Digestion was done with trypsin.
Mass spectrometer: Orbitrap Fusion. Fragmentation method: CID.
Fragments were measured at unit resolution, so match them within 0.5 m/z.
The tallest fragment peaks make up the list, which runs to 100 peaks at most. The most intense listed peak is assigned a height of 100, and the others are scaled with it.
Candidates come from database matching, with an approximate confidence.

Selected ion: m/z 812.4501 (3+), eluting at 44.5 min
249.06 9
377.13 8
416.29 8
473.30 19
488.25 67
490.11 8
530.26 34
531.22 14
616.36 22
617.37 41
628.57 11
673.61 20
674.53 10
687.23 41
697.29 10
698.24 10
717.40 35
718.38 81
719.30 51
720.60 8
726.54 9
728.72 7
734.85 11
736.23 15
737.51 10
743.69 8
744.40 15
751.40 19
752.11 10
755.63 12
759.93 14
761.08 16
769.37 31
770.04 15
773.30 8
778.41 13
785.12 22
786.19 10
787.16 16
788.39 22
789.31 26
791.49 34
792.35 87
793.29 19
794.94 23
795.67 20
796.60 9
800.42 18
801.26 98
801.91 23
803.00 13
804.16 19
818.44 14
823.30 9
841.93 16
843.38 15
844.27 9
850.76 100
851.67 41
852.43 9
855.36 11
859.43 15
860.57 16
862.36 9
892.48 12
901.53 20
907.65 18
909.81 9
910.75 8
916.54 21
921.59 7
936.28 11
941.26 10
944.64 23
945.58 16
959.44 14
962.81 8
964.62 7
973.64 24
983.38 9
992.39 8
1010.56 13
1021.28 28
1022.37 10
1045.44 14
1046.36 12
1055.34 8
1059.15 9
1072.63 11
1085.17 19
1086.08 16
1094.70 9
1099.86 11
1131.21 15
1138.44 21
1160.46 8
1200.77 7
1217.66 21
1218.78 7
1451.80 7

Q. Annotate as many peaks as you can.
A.
y4 416.29
y5 +G 473.30
y6 +G 530.26
y7 +S 617.37
y8 +T 718.38
y10 +VV 916.54
y11 +E 1045.44
y13 +GD 1217.66
y14(2+) +K 673.61
y15(2+) +Q 737.51
y19(2+) 907.65
y21(2+) +NL 1021.28
y22(2+) +K 1085.17
y23(3+) +H 769.37
b7 792.35
b16(2+) 859.43
b20(2+) 1010.56
b23(2+) +IAG 1131.21
y9-NH3 800.42
b2-H2O 249.06
b3-H2O 377.13
b6-H2O 717.40
b10-H2O 1072.63
b11-H2O 1200.77
b14-H2O(2+) 751.40
y18(2+) or b16-H2O(2+) 850.76
b18-H2O(2+) or b9-H2O 944.64
y6 13C 531.22
b7 13C 793.29
y11 13C 1046.36

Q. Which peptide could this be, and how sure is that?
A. EHKNLLGGLQKGDEVVTSGGIAGR
Reliability: very high